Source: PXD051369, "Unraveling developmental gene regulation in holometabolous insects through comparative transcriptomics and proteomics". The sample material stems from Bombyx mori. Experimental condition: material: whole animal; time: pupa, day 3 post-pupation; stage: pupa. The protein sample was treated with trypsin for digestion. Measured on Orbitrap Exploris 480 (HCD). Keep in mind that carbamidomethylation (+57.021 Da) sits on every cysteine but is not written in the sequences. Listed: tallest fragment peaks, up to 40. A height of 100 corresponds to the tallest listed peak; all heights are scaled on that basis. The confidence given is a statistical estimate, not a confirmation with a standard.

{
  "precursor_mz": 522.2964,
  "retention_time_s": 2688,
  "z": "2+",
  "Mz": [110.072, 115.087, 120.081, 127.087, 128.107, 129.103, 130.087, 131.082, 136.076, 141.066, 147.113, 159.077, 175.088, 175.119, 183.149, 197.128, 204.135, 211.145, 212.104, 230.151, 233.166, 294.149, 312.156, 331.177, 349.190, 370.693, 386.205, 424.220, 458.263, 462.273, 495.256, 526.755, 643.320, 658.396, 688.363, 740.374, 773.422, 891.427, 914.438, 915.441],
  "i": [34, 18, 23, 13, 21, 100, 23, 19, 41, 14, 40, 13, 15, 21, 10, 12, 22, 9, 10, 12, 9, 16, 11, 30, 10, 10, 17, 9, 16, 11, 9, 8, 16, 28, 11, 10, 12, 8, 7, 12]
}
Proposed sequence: AAKDPVLW[Oxidation]K
Conf.: 90%
Lower-ranked matches: none
Calculated monoisotopic mass: 1042.5811 Da | Precursor error: -2.8 ppm | Order taken from the database: A1-K3, P5-V6
Annotated peaks: a(2) = 115.087 | y(1)-H2O = 129.103 | y(1)-NH3 = 130.087 | y(1) = 147.113 | internal-DPV = 312.156 | y(2)-H2O = 331.177 | y(2) = 349.190 | b(4) = 386.205 | y(3) = 462.273 | y(5) = 658.396 | y(6) = 773.422